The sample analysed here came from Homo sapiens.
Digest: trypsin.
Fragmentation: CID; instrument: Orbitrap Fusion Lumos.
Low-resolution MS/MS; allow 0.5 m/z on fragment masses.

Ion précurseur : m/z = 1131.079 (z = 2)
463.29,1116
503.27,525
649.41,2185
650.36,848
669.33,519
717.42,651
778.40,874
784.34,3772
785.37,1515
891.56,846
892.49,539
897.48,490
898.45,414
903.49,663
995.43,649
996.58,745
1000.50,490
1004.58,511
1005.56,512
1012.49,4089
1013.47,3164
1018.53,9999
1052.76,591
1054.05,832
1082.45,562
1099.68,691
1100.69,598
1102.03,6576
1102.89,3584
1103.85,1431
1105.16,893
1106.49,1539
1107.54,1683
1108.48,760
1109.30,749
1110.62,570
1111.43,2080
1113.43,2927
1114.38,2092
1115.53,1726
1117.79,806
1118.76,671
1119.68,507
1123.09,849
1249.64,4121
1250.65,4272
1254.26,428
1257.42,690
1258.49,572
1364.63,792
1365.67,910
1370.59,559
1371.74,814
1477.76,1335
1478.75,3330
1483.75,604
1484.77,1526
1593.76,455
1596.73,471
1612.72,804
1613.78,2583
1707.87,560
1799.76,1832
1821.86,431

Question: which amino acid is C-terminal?
K (lysine).

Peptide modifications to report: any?
Yes, this peptide has a TMT 6/10/11-plex tag on the N-terminus and a TMT 6/10/11-plex tag on K16.

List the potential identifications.
1. [TMT6plex]-PNNNDIDMNLLEGESK[TMT6plex] | high

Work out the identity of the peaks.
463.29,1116 [y2]
503.27,525 [?]
649.41,2185 [y4]
650.36,848 [y4 isotope]
669.33,519 [b4]
717.42,651 [?]
778.40,874 [y5]
784.34,3772 [b5]
785.37,1515 [b5 isotope]
891.56,846 [y6]
892.49,539 [y6 isotope]
897.48,490 [b6]
898.45,414 [?]
903.49,663 [?]
995.43,649 [b7-NH3]
996.58,745 [?]
1000.50,490 [?]
1004.58,511 [y7]
1005.56,512 [?]
1012.49,4089 [b7]
1013.47,3164 [b7 isotope]
1018.53,9999 [?]
1052.76,591 [?]
1054.05,832 [?]
1082.45,562 [?]
1099.68,691 [?]
1100.69,598 [?]
1102.03,6576 [?]
1102.89,3584 [?]
1103.85,1431 [?]
1105.16,893 [?]
1106.49,1539 [?]
1107.54,1683 [?]
1108.48,760 [?]
1109.30,749 [?]
1110.62,570 [?]
1111.43,2080 [?]
1113.43,2927 [?]
1114.38,2092 [?]
1115.53,1726 [?]
1117.79,806 [?]
1118.76,671 [?]
1119.68,507 [?]
1123.09,849 [?]
1249.64,4121 [y9]
1250.65,4272 [?]
1254.26,428 [?]
1257.42,690 [b9]
1258.49,572 [b9 isotope]
1364.63,792 [y10]
1365.67,910 [?]
1370.59,559 [b10]
1371.74,814 [?]
1477.76,1335 [y11]
1478.75,3330 [?]
1483.75,604 [b11]
1484.77,1526 [?]
1593.76,455 [?]
1596.73,471 [?]
1612.72,804 [b12]
1613.78,2583 [?]
1707.87,560 [?]
1799.76,1832 [?]
1821.86,431 [?]